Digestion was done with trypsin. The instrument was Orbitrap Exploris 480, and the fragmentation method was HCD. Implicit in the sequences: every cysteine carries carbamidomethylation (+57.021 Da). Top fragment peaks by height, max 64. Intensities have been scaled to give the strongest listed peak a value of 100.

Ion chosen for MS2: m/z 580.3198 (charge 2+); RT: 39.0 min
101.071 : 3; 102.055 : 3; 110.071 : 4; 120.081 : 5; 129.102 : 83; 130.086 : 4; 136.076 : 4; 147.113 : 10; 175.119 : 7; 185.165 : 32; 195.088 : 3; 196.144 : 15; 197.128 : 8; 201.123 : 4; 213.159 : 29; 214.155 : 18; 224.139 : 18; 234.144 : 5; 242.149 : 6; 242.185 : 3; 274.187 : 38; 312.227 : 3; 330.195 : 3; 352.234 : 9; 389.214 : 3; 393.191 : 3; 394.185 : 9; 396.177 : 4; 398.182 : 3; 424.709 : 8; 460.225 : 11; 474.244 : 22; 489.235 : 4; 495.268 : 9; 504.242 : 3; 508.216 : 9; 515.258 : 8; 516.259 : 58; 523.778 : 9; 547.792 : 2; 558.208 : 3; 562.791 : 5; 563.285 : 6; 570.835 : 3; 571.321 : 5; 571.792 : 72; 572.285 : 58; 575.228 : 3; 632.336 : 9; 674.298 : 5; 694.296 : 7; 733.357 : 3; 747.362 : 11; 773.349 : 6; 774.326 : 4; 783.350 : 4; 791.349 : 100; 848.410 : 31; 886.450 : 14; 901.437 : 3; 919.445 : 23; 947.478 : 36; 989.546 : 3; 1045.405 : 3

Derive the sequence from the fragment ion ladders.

Taking the precursor at m/z 580.3198 with its charge of 2+, we get a neutral mass of 1158.625 Da.

Reading the y ions from the C-terminus, with water plus a proton (19.018) as the start:
y1 175.119: +156.101 = R
y2 274.187: +99.068 = V
y3 389.214: +115.027 = D
y4 504.242: +115.028 = D
y5 632.336: +128.094 = K
y6 747.362: +115.026 = D
y7 848.410: +101.048 = T
y8 947.478: +99.068 = V
Final y -> MH+: 212.15 = a gap that may be L/I + V (this step gives no order)

b ions in order from the N-terminus, measured from a proton (1.007):
b2 213.159: +212.152 = a gap that may be L/I + V (this step gives no order)
b3 312.227: +99.068 = V
b? 886.450: +574.223 = an unresolved gap
Subtracting water and the last b ion from MH+: 255.17 = a gap that may be R + V (this step gives no order)

Reading, N- to C-terminus: [gap 212.152]VTDKDDVR (unresolved stretches are given as masses).

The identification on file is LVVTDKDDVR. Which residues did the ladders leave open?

LV accounts for the 212.152 gap (calc. 212.152).
The peptide's calculated mass is 1158.624 Da.

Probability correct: 99%
Interpreted peaks: {"y1": 175.119, "a2": 185.165, "b2": 213.159, "y2": 274.187, "b3": 312.227, "y3": 389.214, "y7²⁺": 424.709, "y8²⁺": 474.244, "y4": 504.242, "y9-NH3²⁺": 515.258, "y9²⁺": 523.778, "y5": 632.336, "y6": 747.362, "y7": 848.410, "b8": 886.450, "y8": 947.478}
Likely also present: QLKPWNCSK, charge 2, m/z 580.80; its peaks: y1 147.113, y2 234.144, b2 242.149, y4 508.216, y5 694.296, y6 791.349, y7 919.445